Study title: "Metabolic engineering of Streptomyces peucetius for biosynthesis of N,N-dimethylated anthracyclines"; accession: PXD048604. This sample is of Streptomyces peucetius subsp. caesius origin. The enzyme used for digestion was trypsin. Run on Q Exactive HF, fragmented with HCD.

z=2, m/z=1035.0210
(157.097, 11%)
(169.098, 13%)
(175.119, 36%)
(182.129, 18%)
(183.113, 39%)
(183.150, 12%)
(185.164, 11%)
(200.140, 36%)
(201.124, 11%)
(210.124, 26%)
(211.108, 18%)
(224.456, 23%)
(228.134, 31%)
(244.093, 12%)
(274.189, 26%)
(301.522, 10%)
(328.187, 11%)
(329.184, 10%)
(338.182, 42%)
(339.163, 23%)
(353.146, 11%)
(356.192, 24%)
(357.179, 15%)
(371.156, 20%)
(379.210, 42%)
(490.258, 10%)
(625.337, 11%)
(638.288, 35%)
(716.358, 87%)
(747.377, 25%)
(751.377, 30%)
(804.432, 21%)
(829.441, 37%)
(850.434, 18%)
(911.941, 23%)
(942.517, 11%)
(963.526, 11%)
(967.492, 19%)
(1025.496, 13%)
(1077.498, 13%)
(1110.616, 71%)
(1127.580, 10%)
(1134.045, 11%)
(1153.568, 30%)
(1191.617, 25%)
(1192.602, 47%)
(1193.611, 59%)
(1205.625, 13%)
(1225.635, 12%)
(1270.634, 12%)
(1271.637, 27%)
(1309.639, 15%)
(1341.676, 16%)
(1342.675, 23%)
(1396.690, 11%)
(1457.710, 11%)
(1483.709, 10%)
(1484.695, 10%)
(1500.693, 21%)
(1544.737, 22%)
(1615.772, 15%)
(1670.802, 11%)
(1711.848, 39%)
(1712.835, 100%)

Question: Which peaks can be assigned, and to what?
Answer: 175.119 y1; 490.258 y4; 716.358 y6; 829.441 y7; 942.517 y8; 1110.616 y10; 1225.635 y11; 1500.693 y13; 1670.802 y15; 328.187 b3; 185.164 a2; 244.093 DAG internal; 357.179 DAGL internal

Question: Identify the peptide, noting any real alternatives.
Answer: IVDAGLDC(cam)DPALLPEEVSR
Confidence: confident

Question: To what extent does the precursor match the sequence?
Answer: Theoretical m/z 1035.0146; mass error +6.2 ppm.

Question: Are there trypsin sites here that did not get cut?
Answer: No, none.

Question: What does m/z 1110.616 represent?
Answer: m/z 1110.616 represents y10, namely the last 10 residues (PALLPEEVSR), charge 1+.